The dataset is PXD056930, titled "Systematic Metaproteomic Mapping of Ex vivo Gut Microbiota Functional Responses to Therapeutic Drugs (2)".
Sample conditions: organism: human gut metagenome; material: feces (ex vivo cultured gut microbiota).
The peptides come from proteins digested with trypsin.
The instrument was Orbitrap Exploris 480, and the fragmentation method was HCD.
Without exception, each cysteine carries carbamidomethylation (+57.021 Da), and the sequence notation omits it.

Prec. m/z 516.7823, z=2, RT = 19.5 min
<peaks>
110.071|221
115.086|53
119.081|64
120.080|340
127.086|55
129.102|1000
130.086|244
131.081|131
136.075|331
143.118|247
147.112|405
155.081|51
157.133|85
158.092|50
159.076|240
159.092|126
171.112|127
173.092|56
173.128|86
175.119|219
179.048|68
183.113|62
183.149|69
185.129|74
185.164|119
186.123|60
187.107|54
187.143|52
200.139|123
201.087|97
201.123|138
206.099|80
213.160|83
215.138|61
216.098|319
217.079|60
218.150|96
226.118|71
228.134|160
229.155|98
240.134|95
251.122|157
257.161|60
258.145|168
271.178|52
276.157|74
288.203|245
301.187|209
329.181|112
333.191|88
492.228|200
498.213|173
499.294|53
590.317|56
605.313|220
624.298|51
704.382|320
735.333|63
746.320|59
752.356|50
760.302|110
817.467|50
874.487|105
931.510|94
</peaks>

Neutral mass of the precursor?
1031.550 Da, the result of (m/z minus 1.00728) times 2.

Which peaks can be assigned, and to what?
147.112 is y1 +K, 276.157 is y2 +E, 492.228 is y4 +SE, 605.313 is y5 +I, 704.382 is y6 +V, 817.467 is y7 +I, 874.487 is y8 +G, 931.510 is y9 +G, 159.076 is b2 +TG, 216.098 is b3 +G, 329.181 is b4 +I, 129.102 is y1-H2O, 130.086 is y1-NH3, 258.145 is y2-H2O, 131.081 is a2, 301.187 is a4, 228.134 is GGI internal

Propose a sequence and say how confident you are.
TGGIVISEEK
Reliability: 0.99

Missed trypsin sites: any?
There are none.

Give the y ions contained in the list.
y1, y2, y4, y5, y6, y7, y8 and y9.

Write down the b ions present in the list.
b2, b3 and b4.

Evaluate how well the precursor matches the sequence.
Using the theoretical m/z of 516.7822, one obtains an error of +0.2 ppm.